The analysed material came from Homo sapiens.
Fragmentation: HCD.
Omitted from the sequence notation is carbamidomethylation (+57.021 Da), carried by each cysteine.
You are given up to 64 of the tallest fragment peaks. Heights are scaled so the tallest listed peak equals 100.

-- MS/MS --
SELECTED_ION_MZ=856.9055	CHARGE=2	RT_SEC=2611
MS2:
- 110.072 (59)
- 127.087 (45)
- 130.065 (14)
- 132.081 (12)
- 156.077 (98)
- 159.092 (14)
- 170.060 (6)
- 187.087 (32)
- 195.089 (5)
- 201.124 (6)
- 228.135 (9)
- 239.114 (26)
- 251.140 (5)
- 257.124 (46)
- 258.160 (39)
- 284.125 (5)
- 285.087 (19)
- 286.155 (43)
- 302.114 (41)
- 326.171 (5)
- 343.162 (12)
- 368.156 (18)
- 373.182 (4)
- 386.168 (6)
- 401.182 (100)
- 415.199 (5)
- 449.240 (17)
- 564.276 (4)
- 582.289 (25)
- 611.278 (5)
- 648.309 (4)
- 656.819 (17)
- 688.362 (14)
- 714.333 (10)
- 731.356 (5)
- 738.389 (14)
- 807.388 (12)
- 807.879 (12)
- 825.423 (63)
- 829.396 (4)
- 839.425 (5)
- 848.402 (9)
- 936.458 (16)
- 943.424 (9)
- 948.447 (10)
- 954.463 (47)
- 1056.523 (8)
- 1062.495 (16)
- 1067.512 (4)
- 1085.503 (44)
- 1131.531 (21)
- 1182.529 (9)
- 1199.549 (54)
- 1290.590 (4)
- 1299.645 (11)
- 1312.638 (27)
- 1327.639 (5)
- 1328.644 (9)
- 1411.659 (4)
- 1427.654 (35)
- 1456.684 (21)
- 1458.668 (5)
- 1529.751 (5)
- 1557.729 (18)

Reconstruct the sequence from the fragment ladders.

From precursor m/z 856.9055 and charge 2+, the neutral mass comes to 1711.796 Da.

y ladder, starting at 19.018 for water plus a proton, read from the C-terminus:
y1 156.077: +137.059 = H
y2 257.124: +101.047 = T
y3 386.168: +129.044 = E
y5 582.289: +196.121 = maybe P + V; order not shown
y6 738.389: +156.100 = R
y7 825.423: +87.034 = S
y8 954.463: +129.040 = E
y9 1085.503: +131.040 = M
y10 1199.549: +114.046 = N
y11 1312.638: +113.089 = L/I
y12 1427.654: +115.016 = D
Delta mass, final y ion to intact peptide (MH+): 285.15 = maybe E + R, or V + W; order not shown

b ladder (N-terminus first), start = proton (1.007):
b2 286.155: +285.148 = maybe E + R, or V + W; order not shown
b3 401.182: +115.027 = D
b 1131.531: +730.349 = an unassigned stretch
b 1327.639: +196.108 = maybe P + V; order not shown
b 1456.684: +129.045 = E
b 1557.729: +101.045 = T
Difference between MH+ less water and the last b ion: 137.06 = H

These steps get as far as (285.148 Da)DLNMESR(196.108 Da)ETH, leaving the gaps open. L is written for L/I.

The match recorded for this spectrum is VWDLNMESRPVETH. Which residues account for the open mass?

- VW: calculated 285.148, observed 285.148
- PV: calculated 196.121, observed 196.108
Calculated mass 1711.799 Da; observed 1711.796 Da.

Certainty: 99%
Peak labels: 110.072 = Imm-H, 156.077 = y1, 159.092 = Imm-W, 228.135 = LN internal, 239.114 = y2-H2O, 257.124 = y2, 258.160 = a2, 286.155 = b2, 302.114 = WD internal, 326.171 = PVE internal, 343.162 = DLN internal, 368.156 = y3-H2O, 373.182 = ESR internal, 386.168 = y3, 401.182 = b3, 415.199 = WDL internal, 564.276 = y5-H2O, 582.289 = y5, 611.278 = b5-NH3, 648.309 = y11-NH3++, 656.819 = y11++, 714.333 = y12++, 738.389 = y6, 825.423 = y7, 848.402 = parent-NH3++, 936.458 = y8-H2O, 954.463 = y8, 1085.503 = y9, 1131.531 = b9, 1182.529 = y10-NH3, 1199.549 = y10, 1299.645 = a11, 1312.638 = y11, 1327.639 = b11, 1427.654 = y12, 1456.684 = b12, 1529.751 = a13, 1557.729 = b13